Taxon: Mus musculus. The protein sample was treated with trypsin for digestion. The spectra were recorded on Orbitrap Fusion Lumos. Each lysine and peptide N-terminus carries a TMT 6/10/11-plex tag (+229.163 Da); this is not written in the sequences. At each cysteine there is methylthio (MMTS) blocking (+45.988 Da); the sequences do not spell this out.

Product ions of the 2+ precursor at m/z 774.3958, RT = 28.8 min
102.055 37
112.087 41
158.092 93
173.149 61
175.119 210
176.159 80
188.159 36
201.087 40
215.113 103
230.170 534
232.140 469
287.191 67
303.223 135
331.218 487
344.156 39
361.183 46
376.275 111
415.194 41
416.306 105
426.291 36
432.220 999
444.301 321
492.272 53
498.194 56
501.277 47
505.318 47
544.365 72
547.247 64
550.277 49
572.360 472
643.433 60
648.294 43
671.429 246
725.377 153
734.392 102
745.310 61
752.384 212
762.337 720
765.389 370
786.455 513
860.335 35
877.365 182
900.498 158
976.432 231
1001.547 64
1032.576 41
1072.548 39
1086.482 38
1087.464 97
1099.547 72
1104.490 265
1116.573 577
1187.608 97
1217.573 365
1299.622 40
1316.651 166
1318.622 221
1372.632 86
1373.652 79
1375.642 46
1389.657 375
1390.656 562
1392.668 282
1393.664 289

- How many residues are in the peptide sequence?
  It contains 12 residues.

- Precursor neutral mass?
  Applying (m/z − 1.00728) × 2 yields 1546.777 Da.

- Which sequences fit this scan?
  TIQVDNTDAEGR
ID confidence: 0.99
Alternative assignments: none close

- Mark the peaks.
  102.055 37 immonium E
112.087 41 immonium R-NH3
158.092 93 y1-NH3
173.149 61 ?
175.119 210 y1
176.159 80 ?
188.159 36 ?
201.087 40 int AE
215.113 103 y2-NH3
230.170 534 intact tag
232.140 469 y2
287.191 67 ?
303.223 135 a1
331.218 487 b1
344.156 39 y3-NH3
361.183 46 y3
376.275 111 ?
415.194 41 y4-NH3
416.306 105 a2
426.291 36 b2-H2O
432.220 999 y4
444.301 321 b2
492.272 53 ?
498.194 56 ?
501.277 47 ?
505.318 47 ?
544.365 72 a3
547.247 64 y5
550.277 49 ?
572.360 472 b3
643.433 60 a4
648.294 43 y6
671.429 246 b4
725.377 153 ?
734.392 102 ?
745.310 61 y7-NH3
752.384 212 ?
762.337 720 y7
765.389 370 p-H2O 2+
786.455 513 b5
860.335 35 y8-NH3
877.365 182 y8
900.498 158 b6
976.432 231 y9
1001.547 64 b7
1032.576 41 ?
1072.548 39 ?
1086.482 38 y10-H2O
1087.464 97 y10-NH3
1099.547 72 b8-NH3
1104.490 265 y10
1116.573 577 b8
1187.608 97 b9
1217.573 365 y11
1299.622 40 b10-NH3
1316.651 166 b10
1318.622 221 ?
1372.632 86 ?
1373.652 79 ?
1375.642 46 ?
1389.657 375 ?
1390.656 562 ?
1392.668 282 ?
1393.664 289 ?

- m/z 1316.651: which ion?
  The annotation at m/z 1316.651 is b10, which stands for the first 10 residues (TIQVDNTDAE), charge 1+.

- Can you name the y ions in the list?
  y1, y2, y3, y4, y5, y6, y7, y8, y9, y10 and y11.

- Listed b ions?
  b1, b2, b3, b4, b5, b6, b7, b8, b9 and b10.